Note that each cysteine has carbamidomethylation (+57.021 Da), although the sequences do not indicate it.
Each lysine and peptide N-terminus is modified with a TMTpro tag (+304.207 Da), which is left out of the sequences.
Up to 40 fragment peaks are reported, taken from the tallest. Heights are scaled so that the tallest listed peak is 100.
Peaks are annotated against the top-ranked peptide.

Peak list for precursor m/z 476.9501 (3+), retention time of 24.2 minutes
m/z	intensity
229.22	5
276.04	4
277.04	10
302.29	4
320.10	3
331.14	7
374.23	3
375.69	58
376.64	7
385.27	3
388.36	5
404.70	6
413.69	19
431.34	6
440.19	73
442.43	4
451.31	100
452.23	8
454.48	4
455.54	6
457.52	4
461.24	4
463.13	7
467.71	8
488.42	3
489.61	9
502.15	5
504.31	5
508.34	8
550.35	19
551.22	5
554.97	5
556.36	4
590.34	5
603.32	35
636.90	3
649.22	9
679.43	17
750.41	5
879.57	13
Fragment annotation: y1+ +K (451.31); y2+ +V (550.35); y3+ +E (679.43); y4++ +M(ox) (413.69); b2+ +AQ (504.31); b3+ +V (603.32); b4+ +M(ox) (750.41); b4++ (375.69); b5+ +E (879.57); b5++ (440.19); b6++ +V (489.61); y1+ isotope (452.23); y2+ isotope (551.22)
Sequence: AQVM(ox)EVK
Est. probability: 99%
Modified residues: oxidation on M4
Calculated mass: 1427.8303 Da
Precursor error: -1.3 ppm
Organism: Homo sapiens
Neutral mass: 1427.828 Da

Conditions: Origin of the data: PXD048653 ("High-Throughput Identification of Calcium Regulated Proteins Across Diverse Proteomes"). The sample comes from Homo sapiens. Sample conditions: strain: HEK293T; material: cell lysate, soluble fraction after heating; treatment: thermal gradient 42-62 °C (PISA); fraction: 3. Digestion of the proteins employed trypsin. Instrument = Orbitrap Eclipse; fragmentation = CID. Fragment masses are of low resolution, good to about 0.5 m/z.